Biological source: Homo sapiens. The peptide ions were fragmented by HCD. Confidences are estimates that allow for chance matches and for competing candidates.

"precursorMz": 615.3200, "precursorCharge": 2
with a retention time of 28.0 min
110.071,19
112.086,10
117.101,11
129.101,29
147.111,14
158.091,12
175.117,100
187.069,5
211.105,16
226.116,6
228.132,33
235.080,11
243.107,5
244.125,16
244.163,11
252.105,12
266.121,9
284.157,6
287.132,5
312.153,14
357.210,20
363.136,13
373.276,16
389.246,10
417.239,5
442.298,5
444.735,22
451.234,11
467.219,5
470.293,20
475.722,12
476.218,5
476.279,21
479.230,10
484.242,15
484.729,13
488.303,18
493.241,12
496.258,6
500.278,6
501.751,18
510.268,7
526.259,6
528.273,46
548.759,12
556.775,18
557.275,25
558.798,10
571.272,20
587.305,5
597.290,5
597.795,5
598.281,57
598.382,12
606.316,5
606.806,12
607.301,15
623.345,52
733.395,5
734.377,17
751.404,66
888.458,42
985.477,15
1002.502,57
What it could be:
#1 VQNHQFSTLR - 0.99
Modifications: none | Monoisotopic mass: 1228.6313 Da | Share of listed intensity explained: 57% | Source protein: A-kinase anchor protein 17A (AKAP17A, Q02040) | Location: 59-68 | Taxon: Homo sapiens | Measured neutral mass: 1228.625 Da
Explained peaks:
110.071: Imm-H
112.086: Imm-R-NH3
158.091: y1-NH3
175.117: y1
211.105: b2-NH3
228.132: b2
243.107: int QN
252.105: int NH
266.121: int HQ
389.246: y3
444.735: y7^2+
451.234: a4
476.279: y4
479.230: b4
493.241: y8-NH3^2+
501.751: y8^2+
556.775: y9-H2O^2+
557.275: y9-NH3^2+
606.316: prec-H2O^2+
606.806: prec-NH3^2+
623.345: y5
733.395: y6-H2O
734.377: y6-NH3
751.404: y6
888.458: y7
985.477: y8-NH3
1002.502: y8